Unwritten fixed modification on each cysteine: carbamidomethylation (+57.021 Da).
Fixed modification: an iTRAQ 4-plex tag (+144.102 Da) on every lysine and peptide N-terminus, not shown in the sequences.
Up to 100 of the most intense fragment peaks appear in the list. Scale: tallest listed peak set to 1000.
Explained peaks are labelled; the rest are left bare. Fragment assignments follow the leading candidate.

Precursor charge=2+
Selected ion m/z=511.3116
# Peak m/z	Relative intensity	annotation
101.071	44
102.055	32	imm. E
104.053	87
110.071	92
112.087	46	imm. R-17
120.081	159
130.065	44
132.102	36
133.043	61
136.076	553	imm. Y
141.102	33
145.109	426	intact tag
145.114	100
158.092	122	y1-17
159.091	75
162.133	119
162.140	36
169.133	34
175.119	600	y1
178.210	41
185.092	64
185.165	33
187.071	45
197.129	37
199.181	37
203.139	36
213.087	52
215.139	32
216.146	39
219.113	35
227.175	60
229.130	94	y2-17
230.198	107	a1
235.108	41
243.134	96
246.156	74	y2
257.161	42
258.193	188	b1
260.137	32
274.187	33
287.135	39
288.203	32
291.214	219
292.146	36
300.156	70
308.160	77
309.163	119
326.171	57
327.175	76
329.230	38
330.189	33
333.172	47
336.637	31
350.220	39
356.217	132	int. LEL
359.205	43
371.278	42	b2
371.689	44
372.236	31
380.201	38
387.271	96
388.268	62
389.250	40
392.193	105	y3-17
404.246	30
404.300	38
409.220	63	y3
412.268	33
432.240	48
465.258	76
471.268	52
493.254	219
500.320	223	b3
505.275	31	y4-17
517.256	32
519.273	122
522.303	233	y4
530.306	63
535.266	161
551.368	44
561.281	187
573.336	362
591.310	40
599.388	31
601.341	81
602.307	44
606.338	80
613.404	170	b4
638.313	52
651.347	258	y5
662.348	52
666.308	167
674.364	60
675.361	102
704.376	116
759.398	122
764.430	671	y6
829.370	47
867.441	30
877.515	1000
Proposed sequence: ILELYAR
Confidence: 70%
Alternatives: LLELYAR, 30%
Neutral mass: 1020.609 Da

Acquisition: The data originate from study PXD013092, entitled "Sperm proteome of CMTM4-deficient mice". The sample was obtained from Mus musculus. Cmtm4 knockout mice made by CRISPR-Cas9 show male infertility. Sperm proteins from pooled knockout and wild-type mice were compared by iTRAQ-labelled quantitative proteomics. Sample conditions: material: sperm; itraq mix: Cmtm4 knockout and wild type. Proteolytic enzyme: trypsin. The mass spectrometer used for acquisition was Q Exactive.